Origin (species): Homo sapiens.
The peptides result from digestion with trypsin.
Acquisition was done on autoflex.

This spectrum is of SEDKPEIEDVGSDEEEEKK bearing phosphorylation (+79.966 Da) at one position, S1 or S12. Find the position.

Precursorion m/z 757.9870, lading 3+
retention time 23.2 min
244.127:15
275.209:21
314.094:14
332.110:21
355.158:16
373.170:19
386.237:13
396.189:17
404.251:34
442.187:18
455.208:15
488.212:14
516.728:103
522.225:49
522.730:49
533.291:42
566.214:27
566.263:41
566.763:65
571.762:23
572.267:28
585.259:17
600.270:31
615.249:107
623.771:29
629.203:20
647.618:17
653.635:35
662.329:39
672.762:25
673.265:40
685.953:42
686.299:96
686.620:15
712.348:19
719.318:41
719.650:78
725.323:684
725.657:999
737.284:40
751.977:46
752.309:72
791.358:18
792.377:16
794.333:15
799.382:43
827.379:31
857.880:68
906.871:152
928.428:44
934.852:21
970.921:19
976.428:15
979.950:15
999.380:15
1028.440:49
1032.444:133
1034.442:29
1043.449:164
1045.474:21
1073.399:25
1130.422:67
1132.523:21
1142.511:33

The assignment to S12 agrees with y10(2+) at 615.249, y15(2+) at 906.871 and b9 at 1043.449, while the assignment to S1 does not. The peptide is SEDKPEIEDVGS(ph)DEEEEKK; the site is S12.

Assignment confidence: high
Matched peaks: 244.127 (internal DK), 275.209 (y2), 314.094 (b3-H2O), 332.110 (b3), 355.158 (internal EDK-H2O), 373.170 (internal EDK), 386.237 (y3-H2O), 396.189 (y6(2+)), 404.251 (y3), 442.187 (b4-H2O), 488.212 (y8-H3PO4(2+)), 516.728 (y9-H3PO4(2+)), 522.225 (b9(2+)), 522.730 (b9(2+) M+1), 533.291 (y4), 566.263 (y10-H3PO4(2+)), 571.762 (b10(2+)), 572.267 (b10(2+) M+1), 600.270 (b11(2+)), 615.249 (y10(2+)), 623.771 (y11-H3PO4(2+)), 647.618 (y16(3+)), 662.329 (y5), 672.762 (y11(2+)), 673.265 (y11(2+) M+1), 685.953 (y17(3+)), 686.299 (b6), 725.323 (p-H3PO4(3+)), 725.657 (p-H3PO4(3+) M+1), 737.284 (y12(2+)), 751.977 (p-H2O(3+)), 752.309 (p-NH3(3+)), 799.382 (b7), 857.880 (y15-H3PO4(2+)), 906.871 (y15(2+)), 928.428 (b8), 934.852 (b16(2+)), 970.921 (y16(2+)), 999.380 (b17(2+)), 1028.440 (y17(2+)), 1032.444 (y9-H3PO4), 1043.449 (b9), 1073.399 (y8), 1130.422 (y9), 1142.511 (b10)